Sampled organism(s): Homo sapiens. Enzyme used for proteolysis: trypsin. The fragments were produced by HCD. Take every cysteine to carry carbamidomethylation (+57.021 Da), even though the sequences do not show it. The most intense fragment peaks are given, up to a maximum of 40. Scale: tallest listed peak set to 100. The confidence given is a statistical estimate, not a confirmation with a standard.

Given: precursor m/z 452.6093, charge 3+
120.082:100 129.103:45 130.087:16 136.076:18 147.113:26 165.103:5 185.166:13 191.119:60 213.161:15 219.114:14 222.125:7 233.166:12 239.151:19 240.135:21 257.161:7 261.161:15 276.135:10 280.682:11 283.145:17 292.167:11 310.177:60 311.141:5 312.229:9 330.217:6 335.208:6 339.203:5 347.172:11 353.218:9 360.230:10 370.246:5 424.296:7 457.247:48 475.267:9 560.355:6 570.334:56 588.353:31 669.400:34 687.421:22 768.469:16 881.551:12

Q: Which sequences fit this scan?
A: AFQKIVVLFYK
Match confidence: 99%

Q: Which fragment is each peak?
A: 120.08 imm(F); 129.10 y1-H2O; 130.09 y1-NH3; 136.08 imm(Y); 147.11 y1; 185.17 internal-IV-CO; 191.12 a2; 213.16 internal-IV; 219.11 b2; 233.17 internal-LF-CO; 257.16 internal-QK; 261.16 internal-LF; 276.14 internal-FQ; 283.15 internal-FY-CO; 292.17 y2-H2O; 310.18 y2; 311.14 internal-FY; 312.23 internal-IVV; 335.21 y5(2+); 347.17 b3; 360.23 internal-VLF; 370.25 internal-QKI; 457.25 y3; 475.27 b4; 560.36 a5; 570.33 y4; 588.35 b5; 669.40 y5; 687.42 b6; 768.47 y6; 881.55 y7